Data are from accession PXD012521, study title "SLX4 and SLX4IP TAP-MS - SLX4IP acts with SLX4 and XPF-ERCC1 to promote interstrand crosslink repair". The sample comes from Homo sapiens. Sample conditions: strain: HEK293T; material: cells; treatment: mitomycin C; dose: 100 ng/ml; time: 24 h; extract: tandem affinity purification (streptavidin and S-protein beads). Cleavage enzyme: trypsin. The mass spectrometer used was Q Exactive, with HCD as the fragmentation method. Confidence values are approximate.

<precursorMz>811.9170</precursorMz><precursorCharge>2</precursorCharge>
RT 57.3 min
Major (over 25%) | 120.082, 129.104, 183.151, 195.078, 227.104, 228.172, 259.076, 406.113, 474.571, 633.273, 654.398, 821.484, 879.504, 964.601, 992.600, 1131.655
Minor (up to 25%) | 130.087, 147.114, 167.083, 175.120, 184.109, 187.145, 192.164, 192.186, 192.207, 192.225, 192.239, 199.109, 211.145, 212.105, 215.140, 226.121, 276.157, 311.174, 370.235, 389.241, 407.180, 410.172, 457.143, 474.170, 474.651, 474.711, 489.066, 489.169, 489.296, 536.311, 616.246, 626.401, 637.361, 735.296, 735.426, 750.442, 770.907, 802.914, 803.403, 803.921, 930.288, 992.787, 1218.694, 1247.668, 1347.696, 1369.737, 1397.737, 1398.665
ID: QM(ox)TDPNVALTFLEK [confident]
PTMs: oxidation on M2
Formula: C71H115N17O24S
Matched intensity: 27%
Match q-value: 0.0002
Assignments:
  120.082 immonium F
  129.104 y1-H2O
  130.087 y1-NH3
  147.114 y1
  212.105 b2-CH4SO
  259.076 b2-NH3
  276.157 y2
  311.174 int PNV
  389.241 y3
  474.170 b4-H2O
  536.311 y4
  637.361 y5
  750.442 y6
  802.914 parent-H2O²⁺
  803.403 parent-NH3²⁺
  821.484 y7
  1131.655 y10